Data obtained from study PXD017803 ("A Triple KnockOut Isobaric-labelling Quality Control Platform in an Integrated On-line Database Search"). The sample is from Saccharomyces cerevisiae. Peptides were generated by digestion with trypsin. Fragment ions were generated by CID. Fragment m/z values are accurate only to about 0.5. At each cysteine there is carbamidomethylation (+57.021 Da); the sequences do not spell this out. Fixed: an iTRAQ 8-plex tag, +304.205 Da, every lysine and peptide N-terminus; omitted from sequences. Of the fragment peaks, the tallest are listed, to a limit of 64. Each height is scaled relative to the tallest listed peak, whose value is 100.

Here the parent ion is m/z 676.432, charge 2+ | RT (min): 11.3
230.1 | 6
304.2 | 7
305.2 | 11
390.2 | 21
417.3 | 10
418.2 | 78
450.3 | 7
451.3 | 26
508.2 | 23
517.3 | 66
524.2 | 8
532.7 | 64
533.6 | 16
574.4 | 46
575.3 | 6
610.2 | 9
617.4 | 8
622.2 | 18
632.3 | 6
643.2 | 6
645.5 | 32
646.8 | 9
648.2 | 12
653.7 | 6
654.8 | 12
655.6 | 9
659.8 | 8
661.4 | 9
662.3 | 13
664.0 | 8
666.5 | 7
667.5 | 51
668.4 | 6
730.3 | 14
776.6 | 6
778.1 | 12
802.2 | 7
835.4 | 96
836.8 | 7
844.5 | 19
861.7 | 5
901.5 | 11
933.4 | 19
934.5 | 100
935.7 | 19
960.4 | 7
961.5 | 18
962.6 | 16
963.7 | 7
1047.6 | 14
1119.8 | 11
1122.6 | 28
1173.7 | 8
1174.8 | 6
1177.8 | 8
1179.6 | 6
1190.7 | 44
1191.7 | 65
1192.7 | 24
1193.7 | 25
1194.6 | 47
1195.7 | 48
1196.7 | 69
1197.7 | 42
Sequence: LVGVGNGK 98%
Modified residues: only the fixed ones; Bonds covered: 6 of 7; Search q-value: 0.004; Source protein: Ras-related protein SEC4 (SEC4, P07560); Protein positions: 189-196; Taxon: Saccharomyces cerevisiae; Measured neutral mass: 1350.849 Da; Order taken from the database: V4-G5
Fragment annotation: a1 or y5^2+ = 390.2, b1 = 418.2, y1 = 451.3, y2 = 508.2, b2 = 517.3, b3 = 574.4, b3 13C = 575.3, y3 = 622.2, y4-H2O = 661.4, y4-NH3 = 662.3, precursor-H2O^2+ = 667.5, b5 = 730.3, y6 = 835.4, b6 = 844.5, b7 = 901.5, y7 = 934.5